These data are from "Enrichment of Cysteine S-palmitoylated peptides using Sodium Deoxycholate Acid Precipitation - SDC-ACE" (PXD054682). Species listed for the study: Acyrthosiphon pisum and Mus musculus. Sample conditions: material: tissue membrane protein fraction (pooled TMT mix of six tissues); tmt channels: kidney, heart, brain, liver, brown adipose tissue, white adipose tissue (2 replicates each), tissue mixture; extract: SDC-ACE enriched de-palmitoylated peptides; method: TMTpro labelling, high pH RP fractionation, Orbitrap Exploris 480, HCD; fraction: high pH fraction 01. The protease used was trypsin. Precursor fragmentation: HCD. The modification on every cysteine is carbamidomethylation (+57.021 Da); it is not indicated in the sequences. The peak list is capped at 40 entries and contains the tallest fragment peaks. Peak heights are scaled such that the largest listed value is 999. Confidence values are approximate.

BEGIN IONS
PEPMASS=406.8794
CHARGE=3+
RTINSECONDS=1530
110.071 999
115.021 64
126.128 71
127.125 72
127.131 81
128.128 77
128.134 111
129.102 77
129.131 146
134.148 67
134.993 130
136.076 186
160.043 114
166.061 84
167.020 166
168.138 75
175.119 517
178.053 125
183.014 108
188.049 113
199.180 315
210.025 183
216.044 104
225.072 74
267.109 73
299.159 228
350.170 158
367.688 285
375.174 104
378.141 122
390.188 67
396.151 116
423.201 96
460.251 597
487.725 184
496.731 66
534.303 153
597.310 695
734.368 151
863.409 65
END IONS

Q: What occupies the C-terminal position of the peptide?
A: That is arginine (R).

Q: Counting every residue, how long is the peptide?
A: The peptide is 10 residues long.

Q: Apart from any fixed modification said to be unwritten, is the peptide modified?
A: Negative.

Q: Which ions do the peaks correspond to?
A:
- H immonium, 110.071
- y1+, 175.119
- a2+, 199.180
- int. EH, 267.109
- y5++, 299.159
- y6++, 367.688
- int. EEH-H2O, 378.141
- int. EEH, 396.151
- y7-H2O++, 423.201
- y4+, 460.251
- y8-H2O++, 487.725
- y8++, 496.731
- y5+, 597.310
- y6+, 734.368
- y7+, 863.409

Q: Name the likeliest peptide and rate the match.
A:
- LIEEHHGLDR	secure

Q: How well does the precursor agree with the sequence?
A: The calculated value is m/z 406.8790, and the resulting error is +0.9 ppm.

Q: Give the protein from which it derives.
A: Transient receptor potential cation channel subfamily M member 6 (Trpm6, Q8CIR4, Mus musculus), residues 48 to 57.

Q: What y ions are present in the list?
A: y1, y4, y5, y6, y7 and y8.